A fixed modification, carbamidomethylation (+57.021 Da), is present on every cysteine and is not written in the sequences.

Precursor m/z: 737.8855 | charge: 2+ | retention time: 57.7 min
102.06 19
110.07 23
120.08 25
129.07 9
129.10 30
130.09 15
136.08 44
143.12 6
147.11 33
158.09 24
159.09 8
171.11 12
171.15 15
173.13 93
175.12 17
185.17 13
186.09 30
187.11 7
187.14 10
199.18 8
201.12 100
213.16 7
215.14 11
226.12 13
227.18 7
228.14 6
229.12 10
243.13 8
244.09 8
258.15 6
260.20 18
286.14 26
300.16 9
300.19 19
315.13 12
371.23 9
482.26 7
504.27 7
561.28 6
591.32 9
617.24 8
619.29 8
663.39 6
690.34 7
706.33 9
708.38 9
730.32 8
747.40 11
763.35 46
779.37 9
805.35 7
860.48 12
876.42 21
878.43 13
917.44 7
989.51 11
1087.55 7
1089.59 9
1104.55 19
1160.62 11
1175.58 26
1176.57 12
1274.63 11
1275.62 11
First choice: TVVADLLGSDEDLK - very high
Mods: none | Chemical formula: C63H107N15O25 | Mass error: +0.1 ppm | Bond coverage: 11 of 13 | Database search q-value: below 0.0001 | Observed mass: 1473.756 Da
Labelled peaks: 147.11 = y1, 260.20 = y2, 504.27 = y4, 619.29 = y5, 706.33 = y6, 763.35 = y7, 876.42 = y8, 989.51 = y9, 1104.55 = y10, 1175.58 = y11, 1274.63 = y12, 201.12 = b2, 300.19 = b3, 371.23 = b4, 129.10 = y1-H2O, 130.09 = y1-NH3, 173.13 = a2, 143.12 = int. VA-CO, 171.11 = int. VA, 199.18 = int. LL-CO, 227.18 = int. LL, 229.12 = int. DL, 258.15 = int. LGS, 286.14 = int. VAD, 300.16 = int. ADL, 102.06 = immonium E

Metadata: Digestion protease: trypsin. Fragmentation mode: HCD.